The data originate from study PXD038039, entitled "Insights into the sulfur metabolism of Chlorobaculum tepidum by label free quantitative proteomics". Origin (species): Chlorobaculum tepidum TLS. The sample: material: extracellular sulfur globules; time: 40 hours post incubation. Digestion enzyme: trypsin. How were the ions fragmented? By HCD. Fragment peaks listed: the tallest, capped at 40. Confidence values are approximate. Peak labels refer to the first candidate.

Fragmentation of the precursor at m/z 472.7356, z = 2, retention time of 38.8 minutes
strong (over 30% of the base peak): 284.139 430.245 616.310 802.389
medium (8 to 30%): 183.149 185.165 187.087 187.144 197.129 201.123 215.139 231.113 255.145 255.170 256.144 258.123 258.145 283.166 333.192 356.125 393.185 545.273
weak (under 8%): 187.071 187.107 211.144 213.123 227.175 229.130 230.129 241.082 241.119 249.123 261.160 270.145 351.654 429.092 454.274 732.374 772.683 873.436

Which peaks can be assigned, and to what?
y2 (333.192) | y3 (430.245) | y4 (545.273) | y5 (616.310) | y6 (802.389) | y6-NH3++ (393.185) | AD internal (187.071) | AW-CO internal (230.129) | PW-CO internal (256.144) | AW internal (258.123) | PW internal (284.139)

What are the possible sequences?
{"AAWADPWK": "very strong, 99%"}

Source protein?
ATP phosphoribosyltransferase (hisG, Q8KB10), residues 194 to 201.